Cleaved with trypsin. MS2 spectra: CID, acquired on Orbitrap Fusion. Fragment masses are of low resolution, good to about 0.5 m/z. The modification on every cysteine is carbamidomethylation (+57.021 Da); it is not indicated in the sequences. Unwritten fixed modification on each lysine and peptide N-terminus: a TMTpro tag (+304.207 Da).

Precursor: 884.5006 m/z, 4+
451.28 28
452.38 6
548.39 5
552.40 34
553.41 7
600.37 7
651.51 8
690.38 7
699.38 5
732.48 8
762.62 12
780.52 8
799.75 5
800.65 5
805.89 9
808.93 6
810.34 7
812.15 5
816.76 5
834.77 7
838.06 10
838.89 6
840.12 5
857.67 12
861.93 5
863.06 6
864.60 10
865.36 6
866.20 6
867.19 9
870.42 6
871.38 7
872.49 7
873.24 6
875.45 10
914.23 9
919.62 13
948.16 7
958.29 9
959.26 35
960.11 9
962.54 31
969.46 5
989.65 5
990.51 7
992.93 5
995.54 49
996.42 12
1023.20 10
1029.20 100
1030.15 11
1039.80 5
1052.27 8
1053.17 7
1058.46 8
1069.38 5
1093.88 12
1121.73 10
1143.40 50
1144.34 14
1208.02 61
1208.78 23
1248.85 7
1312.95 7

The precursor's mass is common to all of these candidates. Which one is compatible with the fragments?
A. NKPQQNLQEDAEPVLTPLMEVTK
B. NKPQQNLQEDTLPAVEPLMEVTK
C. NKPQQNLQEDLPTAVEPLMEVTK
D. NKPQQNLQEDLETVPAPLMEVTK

Answer: C (NKPQQNLQEDLPTAVEPLMEVTK). Matching the b and y ions to the spectrum gives 11 for A, 14 for B, 16 for C and 14 for D.

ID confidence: 99%
Annotated peaks: {"451.28": "y_1", "552.40": "y_2", "651.51": "y_3", "1121.73": "y_7", "959.26": "b_11++", "1058.46": "b_13++", "1093.88": "b_14++", "1143.40": "b_15++", "1208.02": "b_16++", "1312.95": "b_18++", "857.67": "y_13-H2O++", "452.38": "y_1 iso1", "553.41": "y_2 iso1"}